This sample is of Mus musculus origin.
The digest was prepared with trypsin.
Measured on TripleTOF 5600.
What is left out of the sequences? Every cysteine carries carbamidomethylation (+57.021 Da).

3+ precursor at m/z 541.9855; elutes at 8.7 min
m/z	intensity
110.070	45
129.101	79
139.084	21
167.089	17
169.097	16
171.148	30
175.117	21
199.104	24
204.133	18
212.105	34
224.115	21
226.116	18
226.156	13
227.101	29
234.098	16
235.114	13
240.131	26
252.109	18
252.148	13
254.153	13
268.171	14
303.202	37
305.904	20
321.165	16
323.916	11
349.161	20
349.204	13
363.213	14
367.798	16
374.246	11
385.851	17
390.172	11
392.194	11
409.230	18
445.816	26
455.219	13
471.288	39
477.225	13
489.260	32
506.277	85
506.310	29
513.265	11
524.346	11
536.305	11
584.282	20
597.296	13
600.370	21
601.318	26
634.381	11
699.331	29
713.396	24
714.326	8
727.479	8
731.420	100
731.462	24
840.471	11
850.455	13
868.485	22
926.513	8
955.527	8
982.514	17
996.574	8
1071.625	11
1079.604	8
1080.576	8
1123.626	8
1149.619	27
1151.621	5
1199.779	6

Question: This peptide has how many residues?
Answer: Number of residues: 16.

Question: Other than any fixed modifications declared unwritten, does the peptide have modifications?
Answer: No modifications to list.

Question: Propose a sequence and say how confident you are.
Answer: {"VVPEKGTADKKPAVGK": 0.99}

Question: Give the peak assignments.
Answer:
| m/z | ion |
|---|---|
| 129.101 | y_1-H2O |
| 471.288 | y_5 |
| 303.202 | y_3 |
| 171.148 | a_2 |
| 713.396 | y_14++ |
| 600.370 | y_12++ |
| 204.133 | y_2 |
| 374.246 | y_4 |
| 1071.625 | y_11 |
| 536.305 | y_11++ |
| 727.479 | y_7 |
| 996.574 | y_10-H2O |

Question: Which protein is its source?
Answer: Large ribosomal subunit protein uL4 (Rpl4, Q9D8E6), residues 368 to 383.

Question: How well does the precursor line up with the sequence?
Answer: theoretical_mz=541.9858; error=-0.5 ppm.